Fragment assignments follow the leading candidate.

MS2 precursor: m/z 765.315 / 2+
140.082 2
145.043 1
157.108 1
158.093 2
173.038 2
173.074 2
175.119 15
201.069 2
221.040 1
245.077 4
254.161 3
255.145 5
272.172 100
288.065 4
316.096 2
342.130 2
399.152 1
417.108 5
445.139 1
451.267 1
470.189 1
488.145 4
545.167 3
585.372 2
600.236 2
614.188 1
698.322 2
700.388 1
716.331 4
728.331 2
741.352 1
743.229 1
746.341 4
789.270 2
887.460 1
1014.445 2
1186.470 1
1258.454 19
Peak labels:
| m/z | ion |
|---|---|
| 175.119 | y1 |
| 272.172 | y2 |
| 1258.454 | b10 |
| 157.108 | y1-H2O |
| 158.093 | y1-NH3 |
| 254.161 | y2-H2O |
| 255.145 | y2-NH3 |
| 201.069 | b2-H2O |
First choice: MSHGTYYEC[+57.0215]EPR
Confidence: possible

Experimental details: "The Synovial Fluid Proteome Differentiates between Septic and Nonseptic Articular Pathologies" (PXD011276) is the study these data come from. The sample was sourced from Equus caballus. Sample conditions: material: synovial fluid; health: healthy; collection: post mortem, abattoir; extract: ProteoMiner low-abundance protein enrichment, on-bead tryptic digest. The peptides result from digestion with trypsin. Instrument of acquisition: Q Exactive.